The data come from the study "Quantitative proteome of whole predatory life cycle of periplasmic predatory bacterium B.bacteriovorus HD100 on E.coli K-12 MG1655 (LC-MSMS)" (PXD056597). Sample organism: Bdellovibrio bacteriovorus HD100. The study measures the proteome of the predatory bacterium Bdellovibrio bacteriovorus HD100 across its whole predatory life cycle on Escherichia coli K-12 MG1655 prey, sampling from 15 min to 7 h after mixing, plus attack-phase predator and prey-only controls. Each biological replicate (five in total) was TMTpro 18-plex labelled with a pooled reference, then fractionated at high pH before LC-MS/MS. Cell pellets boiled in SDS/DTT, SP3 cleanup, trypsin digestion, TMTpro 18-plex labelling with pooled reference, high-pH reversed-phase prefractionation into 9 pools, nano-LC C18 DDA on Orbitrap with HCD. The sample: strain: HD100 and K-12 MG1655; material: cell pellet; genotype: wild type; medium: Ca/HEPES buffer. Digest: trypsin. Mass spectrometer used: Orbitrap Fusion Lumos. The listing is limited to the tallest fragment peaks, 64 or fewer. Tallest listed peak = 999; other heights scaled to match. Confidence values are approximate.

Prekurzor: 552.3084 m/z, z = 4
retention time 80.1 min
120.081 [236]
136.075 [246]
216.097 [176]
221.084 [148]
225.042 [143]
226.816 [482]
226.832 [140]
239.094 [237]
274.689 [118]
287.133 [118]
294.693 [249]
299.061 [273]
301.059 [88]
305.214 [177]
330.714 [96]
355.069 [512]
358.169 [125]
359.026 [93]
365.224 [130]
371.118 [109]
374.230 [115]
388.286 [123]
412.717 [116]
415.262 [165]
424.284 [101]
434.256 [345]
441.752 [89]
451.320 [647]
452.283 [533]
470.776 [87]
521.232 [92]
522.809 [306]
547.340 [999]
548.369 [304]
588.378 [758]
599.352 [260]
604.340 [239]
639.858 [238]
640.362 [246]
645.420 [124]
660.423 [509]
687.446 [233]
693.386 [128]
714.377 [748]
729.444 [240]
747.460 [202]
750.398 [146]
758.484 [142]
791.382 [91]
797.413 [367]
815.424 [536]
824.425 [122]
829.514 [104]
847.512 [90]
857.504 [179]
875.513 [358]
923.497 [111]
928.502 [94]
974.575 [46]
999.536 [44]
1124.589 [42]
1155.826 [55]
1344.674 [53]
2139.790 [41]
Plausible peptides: {"[TMTpro]-FFDTLAYSQAAVHK[TMTpro]": "99%"}
Modified residues: a TMTpro tag on the N-terminus and a TMTpro tag on K14
Molecular formula: C91[13C]14H158N20[15N]4O27
Theoretical neutral mass: 2205.2079 Da
Explained intensity: 49%
Bond coverage: 12 of 13
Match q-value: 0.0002
Protein match: Hemerythrin-like domain-containing protein (Bd3532, Q6MHK9)
Location: 68-81
Taxon: Bdellovibrio bacteriovorus
Order not shown by the fragments: S8-Q9
Fragment annotation:
m/z 451.320: y1
m/z 588.378: y2
m/z 294.693: y2^2
m/z 687.446: y3
m/z 758.484: y4
m/z 829.514: y5
m/z 415.262: y5^2
m/z 522.809: y7^2
m/z 604.340: y8^2
m/z 639.858: y9^2
m/z 452.283: b1
m/z 599.352: b2
m/z 714.377: b3
m/z 815.424: b4
m/z 928.502: b5
m/z 470.776: y6-NH3^2
m/z 797.413: b4-H2O
m/z 424.284: a1
m/z 216.097: int(SQ)
m/z 287.133: int(SQA)
m/z 358.169: int(SQAA)
m/z 120.081: imm(F)
m/z 136.075: imm(Y)
m/z 305.214: intact tag
m/z 640.362: y9^2 M+1